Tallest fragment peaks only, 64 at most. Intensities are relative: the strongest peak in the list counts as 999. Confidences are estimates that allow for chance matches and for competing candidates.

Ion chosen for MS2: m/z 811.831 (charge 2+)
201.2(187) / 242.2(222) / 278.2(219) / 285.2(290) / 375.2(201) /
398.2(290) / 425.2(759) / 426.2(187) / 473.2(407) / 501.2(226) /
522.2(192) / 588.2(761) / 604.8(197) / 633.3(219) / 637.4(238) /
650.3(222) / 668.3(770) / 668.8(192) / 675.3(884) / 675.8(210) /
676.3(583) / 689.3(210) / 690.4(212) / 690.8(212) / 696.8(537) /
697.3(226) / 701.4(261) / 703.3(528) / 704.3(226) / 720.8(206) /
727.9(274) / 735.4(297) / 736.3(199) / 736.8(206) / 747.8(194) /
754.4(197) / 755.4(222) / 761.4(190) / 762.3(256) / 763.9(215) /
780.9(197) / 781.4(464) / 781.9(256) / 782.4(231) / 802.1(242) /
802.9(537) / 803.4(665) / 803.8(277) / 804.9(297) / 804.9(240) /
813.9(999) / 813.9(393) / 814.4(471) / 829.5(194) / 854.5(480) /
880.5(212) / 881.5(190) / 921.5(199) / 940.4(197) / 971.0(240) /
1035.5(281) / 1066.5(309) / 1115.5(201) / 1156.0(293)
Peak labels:
y4 375.2
y9 1035.5
y11 2+ +HY 668.3
y12 2+ +G 696.8
y13 2+ +D 754.4
b4 425.2
b5 +Y 588.2
b6 +D 703.3
a6 675.3
prec-H2O 2+ 802.9
b4 13C 426.2
b6 13C 704.3
Call: DDGHYDWMDLNGGK (0.99)
Modified residues: none; Bonds covered: 7 of 13; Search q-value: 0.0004; Protein match: Casein kinase I homolog 3 (YCK3, P39962); Observed mass: 1621.647 Da

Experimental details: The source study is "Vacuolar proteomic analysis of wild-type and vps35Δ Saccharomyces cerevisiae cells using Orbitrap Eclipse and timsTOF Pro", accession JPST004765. The specimen is from Saccharomyces cerevisiae. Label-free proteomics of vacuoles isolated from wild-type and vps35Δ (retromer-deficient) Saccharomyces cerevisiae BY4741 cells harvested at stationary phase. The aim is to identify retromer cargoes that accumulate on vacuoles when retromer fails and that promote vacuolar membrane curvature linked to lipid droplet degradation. Sample details: strain: BY4741; material: isolated vacuoles; genotype: vps35 deletion; time: stationary phase. Digestion was done with trypsin. Fragment tolerance: 0.5 m/z.